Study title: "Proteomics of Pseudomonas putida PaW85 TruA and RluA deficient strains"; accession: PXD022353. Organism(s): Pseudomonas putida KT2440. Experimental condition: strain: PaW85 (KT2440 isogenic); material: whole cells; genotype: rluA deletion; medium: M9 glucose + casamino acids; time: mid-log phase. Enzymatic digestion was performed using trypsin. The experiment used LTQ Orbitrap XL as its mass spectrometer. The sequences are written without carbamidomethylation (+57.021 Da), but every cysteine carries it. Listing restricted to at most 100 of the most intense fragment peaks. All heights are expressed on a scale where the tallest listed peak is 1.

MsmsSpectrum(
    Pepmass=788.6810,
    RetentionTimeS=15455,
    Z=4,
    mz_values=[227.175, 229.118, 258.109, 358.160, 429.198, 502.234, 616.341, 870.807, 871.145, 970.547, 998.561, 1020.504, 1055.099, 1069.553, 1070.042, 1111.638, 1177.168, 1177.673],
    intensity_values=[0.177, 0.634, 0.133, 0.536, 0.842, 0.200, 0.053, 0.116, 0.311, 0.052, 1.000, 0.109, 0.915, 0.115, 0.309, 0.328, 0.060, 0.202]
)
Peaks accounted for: int(IL) at 227.175, b2 at 229.118, int(GAE) at 258.109, b3 at 358.160, b4 at 429.198, y23³⁺ at 870.807, y23³⁺ iso1 at 871.145, y17²⁺ at 998.561, y18²⁺ at 1055.099, y19²⁺ at 1111.638, y20²⁺ at 1177.168
Candidate: DIEAIGAEMILGNTFHLWLRPGTEVIKK (90%)
Modifications: none
Elemental formula: C144H231N37O40S
Explained intensity: 83%
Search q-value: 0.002
From protein: Queuine tRNA-ribosyltransferase (tgt, Q88PL7)
Location: 45-72
Species: Pseudomonas putida
Neutral mass: 3150.695 Da
Order not fixed by the main ion series: D1-I2, G6-E8, G12-K28